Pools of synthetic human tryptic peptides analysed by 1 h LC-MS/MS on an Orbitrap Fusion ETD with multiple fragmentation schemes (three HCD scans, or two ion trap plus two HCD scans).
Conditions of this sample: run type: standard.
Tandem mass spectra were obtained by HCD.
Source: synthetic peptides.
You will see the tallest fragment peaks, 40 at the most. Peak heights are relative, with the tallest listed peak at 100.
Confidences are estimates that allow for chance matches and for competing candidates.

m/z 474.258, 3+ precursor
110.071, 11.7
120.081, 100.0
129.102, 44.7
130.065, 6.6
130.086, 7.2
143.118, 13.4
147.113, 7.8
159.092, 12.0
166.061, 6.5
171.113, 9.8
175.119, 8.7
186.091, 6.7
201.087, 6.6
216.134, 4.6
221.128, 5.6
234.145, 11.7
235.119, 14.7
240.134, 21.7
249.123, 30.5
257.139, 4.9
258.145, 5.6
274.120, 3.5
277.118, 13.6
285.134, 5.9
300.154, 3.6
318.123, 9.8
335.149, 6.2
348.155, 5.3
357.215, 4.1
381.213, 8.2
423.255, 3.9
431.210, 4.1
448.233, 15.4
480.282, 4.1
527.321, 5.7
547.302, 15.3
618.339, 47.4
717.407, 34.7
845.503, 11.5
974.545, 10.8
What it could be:
  FEAVEKVAVIC[Carbamidomethyl]R [near certain]
Share of listed intensity explained: 70% | Observed mass: 1419.752 Da | Order not fixed by the main ion series: F1-E2
Fragment assignments: 120.081 [imm. F]; 143.118 [AV-CO internal]; 171.113 [AV internal]; 175.119 [y1]; 201.087 [EA internal]; 240.134 [EK-H2O internal]; 249.123 [a2]; 258.145 [EK internal]; 274.120 [IC[Carbamidomethyl] internal]; 277.118 [b2]; 300.154 [EAV internal]; 318.123 [y2-NH3]; 335.149 [y2]; 348.155 [b3]; 357.215 [VEK internal]; 423.255 [y7++]; 431.210 [y3-NH3]; 448.233 [y3]; 547.302 [y4]; 618.339 [y5]; 717.407 [y6]; 845.503 [y7]; 974.545 [y8]